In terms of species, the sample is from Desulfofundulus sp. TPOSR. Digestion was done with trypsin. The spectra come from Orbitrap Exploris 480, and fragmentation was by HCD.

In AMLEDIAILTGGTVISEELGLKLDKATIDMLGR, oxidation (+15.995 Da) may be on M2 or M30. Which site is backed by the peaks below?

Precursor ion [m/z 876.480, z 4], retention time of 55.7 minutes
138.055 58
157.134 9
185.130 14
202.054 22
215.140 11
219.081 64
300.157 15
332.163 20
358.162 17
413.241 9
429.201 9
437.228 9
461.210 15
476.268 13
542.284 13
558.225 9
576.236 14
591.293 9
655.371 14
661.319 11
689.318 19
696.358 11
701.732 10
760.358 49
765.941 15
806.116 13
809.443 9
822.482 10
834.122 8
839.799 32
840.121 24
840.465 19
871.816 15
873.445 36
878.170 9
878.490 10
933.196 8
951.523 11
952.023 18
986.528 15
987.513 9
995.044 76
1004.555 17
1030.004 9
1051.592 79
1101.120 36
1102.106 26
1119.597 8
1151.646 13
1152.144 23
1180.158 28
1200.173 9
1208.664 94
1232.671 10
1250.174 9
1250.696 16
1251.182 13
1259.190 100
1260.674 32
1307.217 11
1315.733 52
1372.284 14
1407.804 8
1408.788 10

Supporting ion data: y19++ at 1051.592, y23++ at 1208.664 and y24++ at 1259.190. Fit: M2, not M30. The modification resides on M2; written in full, AM[Oxidation]LEDIAILTGGTVISEELGLKLDKATIDMLGR.

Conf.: 0.99
Peak labels:
ion	m/z
y24++	1259.19
y23++	1208.66
y19++	1051.59
y18++	995.04
b2	219.08
y25++	1315.73
b7	760.36
b8	873.45
y20++	1101.12
y24+++	839.80
y22++	1180.16
y21++ iso1	1152.14
b3	332.16
b6	689.32
y17++ iso1	952.02
internal LED	358.16
y9	1004.56
internal DIA	300.16
b4	461.21
b9	986.53
y14++	765.94
internal IA	185.13
b5	576.24
y26++	1372.28
y21++	1151.65
y23+++	806.12
y4	476.27
b7-CH4SO	696.36
internal LT	215.14
y25-NH3++	1307.22
y17++	951.52
y11	1232.67
y15++	822.48
y16-NH3++	878.49
internal EDIA	429.20
b8-CH4SO	809.44
b24++	1250.17
internal DIAI	413.24
internal IA-CO	157.13
y5	591.29
b5-H2O	558.23
y27++	1407.80
y10	1119.60